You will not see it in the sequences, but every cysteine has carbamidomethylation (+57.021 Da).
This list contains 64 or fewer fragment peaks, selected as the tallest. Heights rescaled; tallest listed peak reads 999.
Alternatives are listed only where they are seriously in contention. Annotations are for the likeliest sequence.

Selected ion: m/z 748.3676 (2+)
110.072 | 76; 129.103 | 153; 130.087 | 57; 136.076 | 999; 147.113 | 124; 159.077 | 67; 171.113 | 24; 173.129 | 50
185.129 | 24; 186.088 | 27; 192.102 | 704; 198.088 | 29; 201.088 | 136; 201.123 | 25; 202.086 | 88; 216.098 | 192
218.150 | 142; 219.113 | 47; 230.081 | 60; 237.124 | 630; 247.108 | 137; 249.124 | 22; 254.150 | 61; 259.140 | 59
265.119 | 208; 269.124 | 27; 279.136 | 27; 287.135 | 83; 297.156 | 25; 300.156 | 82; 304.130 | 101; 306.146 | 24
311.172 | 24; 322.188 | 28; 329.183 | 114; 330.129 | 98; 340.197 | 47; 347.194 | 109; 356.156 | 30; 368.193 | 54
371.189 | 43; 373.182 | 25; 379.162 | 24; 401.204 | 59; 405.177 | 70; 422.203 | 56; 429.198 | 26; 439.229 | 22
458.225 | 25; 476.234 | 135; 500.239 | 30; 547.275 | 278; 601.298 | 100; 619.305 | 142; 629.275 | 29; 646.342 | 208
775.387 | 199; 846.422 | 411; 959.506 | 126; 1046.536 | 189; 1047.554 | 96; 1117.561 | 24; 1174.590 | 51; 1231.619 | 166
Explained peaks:
y1 +K: 147.11
y2 +A: 218.15
y3 +E: 347.19
y4 +E: 476.23
y5 +A: 547.28
y6 +V: 646.34
y7 +E: 775.39
y8 +A: 846.42
y9 +L: 959.51
y10 +S: 1046.54
y12 +GA: 1174.59
y13 +G: 1231.62
b2 +YT: 265.12
b4 +GG: 379.16
y1-18: 129.10
y1-17: 130.09
y2-17: 201.12
y3-18: 329.18
y4-18: 458.23
b2-18: 247.11
b3-18: 304.13
a2: 237.12
int. TG: 159.08
int. VA: 171.11
int. LA: 185.13
int. GGA: 186.09
int. TGG-18: 198.09
int. AE: 201.09
int. TGG: 216.10
int. TGGA: 287.14
int. AEV: 300.16
int. AEE: 330.13
int. SLAE: 401.20
int. EVAE: 429.20
imm. Y: 136.08
Peptide call: YTGGASLAEVAEEAK
Confidence in the match: near certain, 99%
Mods: none; Bond coverage: 13 of 14; Measured neutral mass: 1494.721 Da; Residues the ladder does not order: Y1-T2

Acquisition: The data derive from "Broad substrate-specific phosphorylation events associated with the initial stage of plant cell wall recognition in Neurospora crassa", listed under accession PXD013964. Source species: Neurospora crassa. Conditions of this sample: strain: FGSC 2489; genotype: wild type; medium: Vogel's salts, pre-grown on 2% sucrose; treatment: D-xylose; dose: 2 mM; time: 2 minute. The protease used was trypsin. Spectrometer: Q Exactive.